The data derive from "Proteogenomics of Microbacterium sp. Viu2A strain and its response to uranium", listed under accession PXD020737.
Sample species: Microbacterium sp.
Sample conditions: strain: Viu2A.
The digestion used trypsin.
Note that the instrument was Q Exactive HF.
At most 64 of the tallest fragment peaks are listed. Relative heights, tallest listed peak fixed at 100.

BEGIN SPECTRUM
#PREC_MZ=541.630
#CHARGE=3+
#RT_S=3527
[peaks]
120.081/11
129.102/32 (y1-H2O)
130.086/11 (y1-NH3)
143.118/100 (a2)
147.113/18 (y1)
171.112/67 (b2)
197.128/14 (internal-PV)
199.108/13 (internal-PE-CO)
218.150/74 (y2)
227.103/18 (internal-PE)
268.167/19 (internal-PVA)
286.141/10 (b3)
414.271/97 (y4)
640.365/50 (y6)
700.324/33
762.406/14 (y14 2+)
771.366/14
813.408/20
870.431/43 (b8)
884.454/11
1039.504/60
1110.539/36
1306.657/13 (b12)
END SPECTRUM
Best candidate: VADALREDIPEPVAK
How sure: 0.99
Next best: none
Modifications: none; Formula: C71H119N19O24; Calculated monoisotopic mass: 1621.8675 Da; Explained intensity: 76%; Backbone bonds with an ion: 9 of 14; Protein: DNA polymerase I (polA, A0A4Y4B5C0); Position in protein: 458-472; Order not fixed by the main ion series: A4-D8, P10-E11